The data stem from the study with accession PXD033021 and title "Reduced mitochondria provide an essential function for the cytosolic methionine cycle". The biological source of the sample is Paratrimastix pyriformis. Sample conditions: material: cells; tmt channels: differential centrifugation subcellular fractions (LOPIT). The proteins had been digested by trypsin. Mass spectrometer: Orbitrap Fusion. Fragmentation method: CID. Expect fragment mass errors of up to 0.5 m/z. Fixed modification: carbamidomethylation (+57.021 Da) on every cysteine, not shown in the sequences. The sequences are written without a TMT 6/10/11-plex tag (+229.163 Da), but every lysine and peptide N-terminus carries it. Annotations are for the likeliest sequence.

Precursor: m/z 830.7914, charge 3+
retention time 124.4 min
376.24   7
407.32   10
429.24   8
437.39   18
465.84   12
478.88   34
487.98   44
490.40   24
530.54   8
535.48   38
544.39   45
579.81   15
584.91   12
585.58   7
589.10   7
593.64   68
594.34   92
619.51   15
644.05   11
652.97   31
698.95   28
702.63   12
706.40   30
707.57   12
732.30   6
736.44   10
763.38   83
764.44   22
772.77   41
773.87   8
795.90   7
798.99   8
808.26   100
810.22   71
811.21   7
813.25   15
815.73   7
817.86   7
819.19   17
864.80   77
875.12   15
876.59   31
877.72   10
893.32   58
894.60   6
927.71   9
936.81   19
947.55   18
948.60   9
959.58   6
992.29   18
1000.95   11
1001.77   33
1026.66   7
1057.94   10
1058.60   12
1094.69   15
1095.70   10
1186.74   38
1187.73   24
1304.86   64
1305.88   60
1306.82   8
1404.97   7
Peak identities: 376.24 -> y(1) +K, 490.40 -> y(2) +N, 619.51 -> y(3) +E, 706.40 -> y(4) +S, 763.38 -> y(5) +G, 876.59 -> y(6) +I, 947.55 -> y(7) +A, 1094.69 -> y(8) +F, 1304.86 -> y(10) +PI, 652.97 -> y(10)²⁺, 702.63 -> y(11)²⁺ +V, 736.44 -> b(4), 437.39 -> b(5)²⁺ +H, 487.98 -> b(6)²⁺ +T, 544.39 -> b(7)²⁺ +I, 1186.74 -> b(8) +V, 698.95 -> b(10)²⁺ +PI, 772.77 -> b(11)²⁺ +F, 808.26 -> b(12)²⁺ +A, 864.80 -> b(13)²⁺ +I, 893.32 -> b(14)²⁺ +G, 936.81 -> b(15)²⁺ +S, 1000.95 -> b(16)²⁺ +E, 1057.94 -> b(17)²⁺ +N, 644.05 -> y(10)-H2O²⁺, 798.99 -> b(12)-H2O²⁺, 927.71 -> b(15)-H2O²⁺, 992.29 -> b(16)-H2O²⁺, 707.57 -> y(4) 13C, 764.44 -> y(5) 13C, 877.72 -> y(6) 13C, 948.60 -> y(7) 13C, 1095.70 -> y(8) 13C, 1187.73 -> b(8) 13C, 1305.88 -> y(10) 13C
Proposed peptide: CAQFHTIVPIFAIGSENK, 0.99
Elemental formula: C108[13C]8H182N26[15N]2O30S
Share of listed intensity explained: 65%
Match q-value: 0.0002
From protein: Intraflagellar transport protein (PAPYR_2273, A0ABQ8URT2)
Protein's organism: Paratrimastix pyriformis
Neutral mass: 2489.352 Da